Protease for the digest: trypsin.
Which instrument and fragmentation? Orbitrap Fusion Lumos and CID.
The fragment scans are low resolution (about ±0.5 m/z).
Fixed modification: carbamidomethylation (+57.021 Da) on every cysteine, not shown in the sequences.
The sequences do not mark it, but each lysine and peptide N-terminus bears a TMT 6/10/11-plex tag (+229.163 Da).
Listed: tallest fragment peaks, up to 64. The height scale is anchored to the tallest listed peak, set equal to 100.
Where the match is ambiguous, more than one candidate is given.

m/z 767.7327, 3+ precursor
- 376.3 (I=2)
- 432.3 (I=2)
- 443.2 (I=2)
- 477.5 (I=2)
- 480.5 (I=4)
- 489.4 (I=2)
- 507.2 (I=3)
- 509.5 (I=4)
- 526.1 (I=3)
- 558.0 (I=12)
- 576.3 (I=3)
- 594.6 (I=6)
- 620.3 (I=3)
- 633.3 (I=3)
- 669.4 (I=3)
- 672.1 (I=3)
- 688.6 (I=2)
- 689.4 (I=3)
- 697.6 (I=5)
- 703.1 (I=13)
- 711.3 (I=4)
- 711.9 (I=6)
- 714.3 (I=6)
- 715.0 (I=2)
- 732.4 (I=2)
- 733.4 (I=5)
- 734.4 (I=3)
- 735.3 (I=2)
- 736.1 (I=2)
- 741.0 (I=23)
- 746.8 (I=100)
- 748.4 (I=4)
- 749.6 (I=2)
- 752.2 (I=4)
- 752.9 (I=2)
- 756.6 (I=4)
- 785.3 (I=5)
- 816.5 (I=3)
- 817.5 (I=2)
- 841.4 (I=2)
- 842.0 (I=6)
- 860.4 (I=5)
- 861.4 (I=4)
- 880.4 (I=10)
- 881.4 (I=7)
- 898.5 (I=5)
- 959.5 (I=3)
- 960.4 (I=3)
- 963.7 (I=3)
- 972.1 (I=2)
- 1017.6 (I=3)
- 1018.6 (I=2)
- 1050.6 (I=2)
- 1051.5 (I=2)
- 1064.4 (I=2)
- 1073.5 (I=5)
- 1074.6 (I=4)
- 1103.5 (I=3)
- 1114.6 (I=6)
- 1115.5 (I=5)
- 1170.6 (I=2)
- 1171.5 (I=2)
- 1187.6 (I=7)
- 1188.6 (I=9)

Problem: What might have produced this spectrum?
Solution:
  CSVGLNVNNPHFLIM(+15.99)QGR (prob. 99%)

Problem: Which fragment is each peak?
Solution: 507.2 [y4], 558.0 [y9^2], 576.3 [b3], 620.3 [y5], 633.3 [b4], 703.1 [b11-17^2], 733.4 [y6], 841.4 [b13^2], 860.4 [b6], 880.4 [y7], 959.5 [b7], 1017.6 [y8], 1018.6 [y8 M+1], 1073.5 [b8], 1074.6 [b8 M+1], 1114.6 [y9], 1115.5 [y9 M+1], 1187.6 [b9]

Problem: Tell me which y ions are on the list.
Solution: y4, y5, y6, y7, y8 and y9.

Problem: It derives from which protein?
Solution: Structural maintenance of chromosomes protein 2 (SMC2, O95347), residues 132 to 149.